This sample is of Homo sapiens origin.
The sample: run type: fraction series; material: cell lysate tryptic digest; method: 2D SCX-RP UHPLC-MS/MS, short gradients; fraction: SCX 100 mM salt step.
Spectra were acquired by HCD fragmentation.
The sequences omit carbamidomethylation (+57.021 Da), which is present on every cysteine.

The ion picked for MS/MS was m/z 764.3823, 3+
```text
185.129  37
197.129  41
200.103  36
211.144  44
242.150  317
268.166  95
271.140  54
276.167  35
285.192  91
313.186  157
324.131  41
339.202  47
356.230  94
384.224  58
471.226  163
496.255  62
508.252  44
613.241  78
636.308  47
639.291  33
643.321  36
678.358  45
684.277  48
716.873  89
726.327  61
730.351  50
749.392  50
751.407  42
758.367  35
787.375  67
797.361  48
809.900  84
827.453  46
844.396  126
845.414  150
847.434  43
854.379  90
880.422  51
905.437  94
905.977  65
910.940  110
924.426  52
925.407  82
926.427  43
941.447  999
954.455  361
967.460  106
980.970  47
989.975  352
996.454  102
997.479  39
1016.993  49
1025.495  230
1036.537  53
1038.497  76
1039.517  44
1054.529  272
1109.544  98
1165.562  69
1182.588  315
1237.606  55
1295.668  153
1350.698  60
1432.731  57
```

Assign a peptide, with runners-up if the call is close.
  AGLAASMAGEHIQLPGGSFGYTR, 99%

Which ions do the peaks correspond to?
LA internal	185.129
LP internal	211.144
b3+	242.150
LPG internal	268.166
y2+	276.167
a4+	285.192
b4+	313.186
GEH internal	324.131
QLP internal	339.202
a5+	356.230
b5+	384.224
y9++	471.226
y4+	496.255
EHIQ internal	508.252
y5+	643.321
y13++	716.873
b9+	730.351
prec-H2O+++	758.367
y7+	787.375
y15++	809.900
y8+	844.396
y16++	845.414
y17++	910.940
y9-NH3+	924.426
y9+	941.447
y18++	954.455
y19-H2O++	980.970
y19++	989.975
b11+	996.454
y20-NH3++	1016.993
y20++	1025.495
y10+	1054.529
b12+	1109.544
y11-NH3+	1165.562
y11+	1182.588
b13+	1237.606
y12+	1295.668
b14+	1350.698
y13+	1432.731

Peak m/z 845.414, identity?
The annotation at m/z 845.414 is y16++, which stands for the last 16 residues (AGEHIQLPGGSFGYTR), charge 2+.